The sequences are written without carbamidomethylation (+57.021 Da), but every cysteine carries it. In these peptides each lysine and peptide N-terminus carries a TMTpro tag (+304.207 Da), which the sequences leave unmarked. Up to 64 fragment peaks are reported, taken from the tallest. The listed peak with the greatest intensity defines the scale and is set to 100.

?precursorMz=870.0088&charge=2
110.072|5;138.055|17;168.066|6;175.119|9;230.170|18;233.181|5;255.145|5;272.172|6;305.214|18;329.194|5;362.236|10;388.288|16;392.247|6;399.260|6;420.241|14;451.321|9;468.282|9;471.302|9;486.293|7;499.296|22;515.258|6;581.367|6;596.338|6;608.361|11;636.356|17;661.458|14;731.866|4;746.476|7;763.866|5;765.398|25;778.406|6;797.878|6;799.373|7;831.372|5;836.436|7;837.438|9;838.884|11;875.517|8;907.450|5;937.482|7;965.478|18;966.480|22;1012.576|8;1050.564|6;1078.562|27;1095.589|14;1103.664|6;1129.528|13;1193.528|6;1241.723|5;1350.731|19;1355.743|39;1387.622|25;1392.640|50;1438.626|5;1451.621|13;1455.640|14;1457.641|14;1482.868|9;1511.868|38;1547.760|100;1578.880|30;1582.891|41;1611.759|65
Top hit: GHHEAEIKPL 95%
Theoretical neutral mass: 1738.0023 Da | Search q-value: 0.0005 | Precursor neutral mass: 1738.003 Da | Residues the ladder does not order: K8-L10
Peak identities:
110.072|5 imm H;138.055|17 ?;168.066|6 ?;175.119|9 ?;230.170|18 ?;233.181|5 ?;255.145|5 ?;272.172|6 ?;305.214|18 cleaved tag;329.194|5 ?;362.236|10 b1;388.288|16 ?;392.247|6 ?;399.260|6 ?;420.241|14 ?;451.321|9 ?;468.282|9 ?;471.302|9 a2;486.293|7 ?;499.296|22 b2;515.258|6 ?;581.367|6 ?;596.338|6 ?;608.361|11 a3;636.356|17 b3;661.458|14 y3;731.866|4 ?;746.476|7 ?;763.866|5 ?;765.398|25 b4;778.406|6 ?;797.878|6 ?;799.373|7 ?;831.372|5 ?;836.436|7 b5;837.438|9 ?;838.884|11 ?;875.517|8 ?;907.450|5 ?;937.482|7 a6;965.478|18 b6;966.480|22 ?;1012.576|8 ?;1050.564|6 a7;1078.562|27 b7;1095.589|14 ?;1103.664|6 y7;1129.528|13 ?;1193.528|6 ?;1241.723|5 ?;1350.731|19 ?;1355.743|39 ?;1387.622|25 ?;1392.640|50 ?;1438.626|5 ?;1451.621|13 ?;1455.640|14 ?;1457.641|14 ?;1482.868|9 ?;1511.868|38 ?;1547.760|100 ?;1578.880|30 ?;1582.891|41 ?;1611.759|65 ?

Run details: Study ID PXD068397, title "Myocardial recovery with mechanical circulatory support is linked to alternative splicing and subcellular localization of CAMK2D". The analysed material came from Homo sapiens. The digestion used trypsin. The experiment used Q Exactive HF-X as its mass spectrometer. Multiply charged fragments may be listed at their singly charged m/z, since the data were charge-deconvoluted.